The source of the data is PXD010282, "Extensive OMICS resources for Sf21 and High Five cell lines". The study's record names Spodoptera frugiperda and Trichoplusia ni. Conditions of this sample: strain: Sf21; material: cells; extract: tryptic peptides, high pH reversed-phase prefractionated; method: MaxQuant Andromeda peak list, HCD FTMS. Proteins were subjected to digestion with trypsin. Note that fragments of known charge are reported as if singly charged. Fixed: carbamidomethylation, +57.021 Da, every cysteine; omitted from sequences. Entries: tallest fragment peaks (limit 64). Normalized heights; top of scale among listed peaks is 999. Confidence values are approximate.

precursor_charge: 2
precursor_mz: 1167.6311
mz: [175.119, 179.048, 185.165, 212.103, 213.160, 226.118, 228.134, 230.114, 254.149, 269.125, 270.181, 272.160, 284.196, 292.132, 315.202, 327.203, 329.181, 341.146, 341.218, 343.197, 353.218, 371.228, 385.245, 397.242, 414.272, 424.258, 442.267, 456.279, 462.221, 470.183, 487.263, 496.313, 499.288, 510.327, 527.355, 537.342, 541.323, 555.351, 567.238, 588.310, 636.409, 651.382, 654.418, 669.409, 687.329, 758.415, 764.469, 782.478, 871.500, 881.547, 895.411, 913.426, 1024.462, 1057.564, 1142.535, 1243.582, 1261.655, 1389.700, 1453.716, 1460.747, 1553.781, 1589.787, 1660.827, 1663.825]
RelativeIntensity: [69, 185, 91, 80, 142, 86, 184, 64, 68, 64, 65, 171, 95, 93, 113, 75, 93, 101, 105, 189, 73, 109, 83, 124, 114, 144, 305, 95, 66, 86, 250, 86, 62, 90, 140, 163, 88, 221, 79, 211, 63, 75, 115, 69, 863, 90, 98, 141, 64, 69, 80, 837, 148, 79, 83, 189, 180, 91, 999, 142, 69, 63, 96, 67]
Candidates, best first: {"LVATGIVQVPITTQPEPQDEAK": 0.99}
Modified residues: none
Calculated monoisotopic mass: 2333.2478 Da
Precursor mass error: -0.1 ppm
Share of listed intensity explained: 71%
Bond coverage: 13 of 21
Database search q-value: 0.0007
Neutral mass: 2333.248 Da
Order taken from the database: L1-V2, P10-I11, T13-Q14, P15-E16, P17-Q18, D19-K22
Peak labels:
462.221 y4+
687.329 y6+
913.426 y8+
1142.535 y10+
1243.582 y11+
1453.716 y13+
213.160 b2+
284.196 b3+
385.245 b4+
442.267 b5+
555.351 b6+
654.418 b7+
782.478 b8+
881.547 b9+
329.181 y3-H2O+
895.411 y8-H2O+
1024.462 y9-NH3+
1663.825 y15-NH3+
424.258 b5-H2O+
537.342 b6-H2O+
636.409 b7-H2O+
764.469 b8-H2O+
185.165 a2+
414.272 a5+
527.355 a6+
212.103 int(TQ-H2O)
226.118 int(QP)
228.134 int(VQ)
230.114 int(TQ)
254.149 int(VAT-H2O)
270.181 int(GIV)
272.160 int(VAT)
327.203 int(VQV)
341.146 int(PQD)
341.218 int(IVQ)
343.197 int(ATGI)
371.228 int(TGIV)
567.238 int(PEPQD)